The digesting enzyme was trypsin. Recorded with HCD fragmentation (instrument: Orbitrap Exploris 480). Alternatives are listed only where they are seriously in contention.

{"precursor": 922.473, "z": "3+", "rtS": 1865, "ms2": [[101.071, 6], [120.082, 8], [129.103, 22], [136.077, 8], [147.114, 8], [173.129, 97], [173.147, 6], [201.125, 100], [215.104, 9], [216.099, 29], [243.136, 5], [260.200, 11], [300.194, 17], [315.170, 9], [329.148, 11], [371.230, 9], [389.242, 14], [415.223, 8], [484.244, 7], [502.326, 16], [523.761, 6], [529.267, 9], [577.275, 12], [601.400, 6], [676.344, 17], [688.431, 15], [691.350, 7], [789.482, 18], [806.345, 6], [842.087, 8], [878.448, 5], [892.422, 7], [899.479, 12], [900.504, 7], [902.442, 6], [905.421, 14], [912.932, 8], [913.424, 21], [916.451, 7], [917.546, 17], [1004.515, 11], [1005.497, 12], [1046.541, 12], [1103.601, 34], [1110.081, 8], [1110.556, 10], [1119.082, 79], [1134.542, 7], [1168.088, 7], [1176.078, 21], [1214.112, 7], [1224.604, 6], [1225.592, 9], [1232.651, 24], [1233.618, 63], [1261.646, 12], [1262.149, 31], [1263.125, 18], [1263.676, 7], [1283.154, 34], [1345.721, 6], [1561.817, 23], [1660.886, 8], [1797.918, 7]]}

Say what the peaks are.
147.114 y1, 260.200 y2, 389.242 y3, 502.326 y4, 601.400 y5, 688.431 y6, 789.482 y7, 917.546 y8, 1103.601 y10, 1232.651 y11, 1345.721 y12, 1561.817 y14, 1660.886 y15, 1797.918 y16, 899.479 y16^2+, 1119.082 y20^2+, 1233.618 y22^2+, 1283.154 y23^2+, 201.125 b2, 300.194 b3, 415.223 b4, 529.267 b5, 129.103 y1-18, 371.230 y3-18, 900.504 y8-17, 1004.515 y18-17^2+, 1110.081 y20-18^2+, 1110.556 y20-17^2+, 1224.604 y22-18^2+, 173.129 a2, 215.104 int. VD, 243.136 int. EI, 329.148 int. VDN, 577.275 int. PDQVH, 676.344 int. PDQVHV, 101.071 immonium Q

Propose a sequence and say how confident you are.
SLVDNPDQVHVSEIEGEQTSVIELK
Estimated confidence: firm, 99%

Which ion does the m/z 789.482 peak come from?
Ion y7 is the peak at m/z 789.482: the last 7 residues (TSVIELK), charge 1+.

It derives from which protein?
RNA-binding protein KhpA (khpA, A0A4P6HHH5, Solidesulfovibrio carbinolicus), residues 12 to 36.

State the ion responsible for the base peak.
The peak at m/z 201.125 comes from b2, that is, the first 2 residues (SL), charge 1+.